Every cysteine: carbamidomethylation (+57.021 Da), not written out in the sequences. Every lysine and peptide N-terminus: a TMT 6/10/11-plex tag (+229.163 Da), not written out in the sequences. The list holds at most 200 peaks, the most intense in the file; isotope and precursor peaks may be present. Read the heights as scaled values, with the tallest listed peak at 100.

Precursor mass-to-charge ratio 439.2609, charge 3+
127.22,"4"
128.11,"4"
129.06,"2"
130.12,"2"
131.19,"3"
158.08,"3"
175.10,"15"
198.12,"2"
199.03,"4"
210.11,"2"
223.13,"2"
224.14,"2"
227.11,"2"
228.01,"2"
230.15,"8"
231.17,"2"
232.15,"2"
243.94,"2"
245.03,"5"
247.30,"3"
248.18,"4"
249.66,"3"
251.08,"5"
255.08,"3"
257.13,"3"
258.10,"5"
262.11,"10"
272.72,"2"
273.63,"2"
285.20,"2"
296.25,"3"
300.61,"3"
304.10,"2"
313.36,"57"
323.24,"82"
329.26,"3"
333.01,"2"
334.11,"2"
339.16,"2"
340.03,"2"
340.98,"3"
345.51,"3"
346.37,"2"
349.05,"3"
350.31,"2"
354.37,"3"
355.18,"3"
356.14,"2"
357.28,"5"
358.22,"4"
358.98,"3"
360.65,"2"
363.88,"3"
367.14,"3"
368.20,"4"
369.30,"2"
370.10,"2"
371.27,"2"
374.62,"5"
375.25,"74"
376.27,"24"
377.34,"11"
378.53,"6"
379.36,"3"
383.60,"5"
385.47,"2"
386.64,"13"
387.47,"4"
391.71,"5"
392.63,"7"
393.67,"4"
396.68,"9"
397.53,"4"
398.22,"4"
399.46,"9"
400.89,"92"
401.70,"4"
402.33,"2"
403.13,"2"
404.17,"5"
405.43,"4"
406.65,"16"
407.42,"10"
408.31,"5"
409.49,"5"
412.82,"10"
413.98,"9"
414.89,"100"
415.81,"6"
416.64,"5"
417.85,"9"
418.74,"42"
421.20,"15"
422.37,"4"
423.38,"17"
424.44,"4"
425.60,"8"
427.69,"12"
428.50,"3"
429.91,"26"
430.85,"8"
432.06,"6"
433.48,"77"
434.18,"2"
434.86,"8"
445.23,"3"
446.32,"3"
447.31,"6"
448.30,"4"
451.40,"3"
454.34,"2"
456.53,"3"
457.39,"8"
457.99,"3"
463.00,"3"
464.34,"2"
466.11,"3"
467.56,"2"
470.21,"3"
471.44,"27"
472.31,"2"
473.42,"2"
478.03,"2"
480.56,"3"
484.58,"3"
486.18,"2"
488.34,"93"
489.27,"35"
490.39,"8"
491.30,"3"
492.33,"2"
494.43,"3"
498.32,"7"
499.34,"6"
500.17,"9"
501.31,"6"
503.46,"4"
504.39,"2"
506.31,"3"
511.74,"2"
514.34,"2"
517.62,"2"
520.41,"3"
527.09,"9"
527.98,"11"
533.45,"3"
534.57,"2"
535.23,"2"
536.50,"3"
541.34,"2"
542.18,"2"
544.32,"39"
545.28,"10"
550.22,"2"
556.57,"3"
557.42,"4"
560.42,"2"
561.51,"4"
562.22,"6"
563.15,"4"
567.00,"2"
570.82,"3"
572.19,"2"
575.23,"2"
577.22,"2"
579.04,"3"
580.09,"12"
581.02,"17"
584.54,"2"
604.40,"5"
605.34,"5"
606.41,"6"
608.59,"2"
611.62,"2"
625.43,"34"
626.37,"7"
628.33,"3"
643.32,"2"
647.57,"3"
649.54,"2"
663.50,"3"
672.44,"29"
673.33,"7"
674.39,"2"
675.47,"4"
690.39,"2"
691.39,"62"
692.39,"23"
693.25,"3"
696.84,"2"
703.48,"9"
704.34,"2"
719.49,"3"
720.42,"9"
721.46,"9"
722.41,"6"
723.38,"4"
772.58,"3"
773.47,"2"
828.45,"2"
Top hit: VSQFHLLSR
P(correct): 0.99
PTMs: only the fixed ones | Calculated mass: 1314.7611 Da | Explained intensity: 42% | Bond coverage: 7 of 8 | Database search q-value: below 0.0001 | Source protein: tRNA wybutosine-synthesizing protein 4 (LCMT2, O60294) | Position in protein: 386-394 | Organism: Homo sapiens | Precursor neutral mass: 1314.761 Da | Residues whose order the peaks leave open: S2-Q3
Matched peaks:
175.10  y1
262.11  y2
313.36  y5++
329.26  b1
375.25  y3
376.27  y3 13C
386.64  y6++
414.89  b5++
433.48  precursor-H2O+++
471.44  b6++
488.34  y4
489.27  y4 13C
527.98  b7++
544.32  b3
545.28  b3 13C
625.43  y5
626.37  y5 13C
691.39  b4
692.39  b4 13C
828.45  b5

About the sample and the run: The sample analysed here came from Homo sapiens. The digestion used trypsin. These are CID spectra acquired on Orbitrap Fusion. Low-resolution MS/MS; allow 0.5 m/z on fragment masses.